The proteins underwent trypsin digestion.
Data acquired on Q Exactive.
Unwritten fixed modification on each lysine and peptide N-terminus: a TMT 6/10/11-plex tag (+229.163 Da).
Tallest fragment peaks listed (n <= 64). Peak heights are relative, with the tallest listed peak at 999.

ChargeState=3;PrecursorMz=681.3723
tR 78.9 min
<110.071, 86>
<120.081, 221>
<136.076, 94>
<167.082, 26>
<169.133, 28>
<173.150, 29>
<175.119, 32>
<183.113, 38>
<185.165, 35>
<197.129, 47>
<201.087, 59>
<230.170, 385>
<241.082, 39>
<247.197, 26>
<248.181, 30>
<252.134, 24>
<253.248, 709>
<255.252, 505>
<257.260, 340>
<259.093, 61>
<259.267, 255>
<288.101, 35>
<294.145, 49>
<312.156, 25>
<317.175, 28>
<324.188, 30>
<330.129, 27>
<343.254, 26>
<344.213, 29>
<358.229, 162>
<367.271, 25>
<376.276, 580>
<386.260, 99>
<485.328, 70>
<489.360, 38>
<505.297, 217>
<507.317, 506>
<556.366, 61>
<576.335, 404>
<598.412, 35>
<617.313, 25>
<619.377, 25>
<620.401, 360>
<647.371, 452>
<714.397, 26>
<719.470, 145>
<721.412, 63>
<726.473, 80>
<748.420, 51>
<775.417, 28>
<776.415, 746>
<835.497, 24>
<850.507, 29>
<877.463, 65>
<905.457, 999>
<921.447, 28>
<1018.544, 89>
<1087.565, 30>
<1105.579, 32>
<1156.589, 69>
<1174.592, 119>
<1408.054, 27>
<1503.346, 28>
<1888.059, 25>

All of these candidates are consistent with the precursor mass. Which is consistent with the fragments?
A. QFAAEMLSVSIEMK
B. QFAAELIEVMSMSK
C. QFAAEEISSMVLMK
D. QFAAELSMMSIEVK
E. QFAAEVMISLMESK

C. Matched b and y ion counts: 7 for A, 6 for B, 13 for C, 6 for D and 6 for E.

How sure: 99%
Annotated peaks:
376.28 y1
507.32 y2
620.40 y3
719.47 y4
850.51 y5
358.23 b1
505.30 b2
576.34 b3
647.37 b4
776.42 b5
905.46 b6
1018.54 b7
1105.58 b8
1087.57 b8-H2O
1174.59 b9-H2O
619.38 a4
748.42 a5
877.46 a6
201.09 AE internal
241.08 EE-H2O internal
259.09 EE internal
330.13 AEE internal
120.08 immonium F
230.17 cleaved tag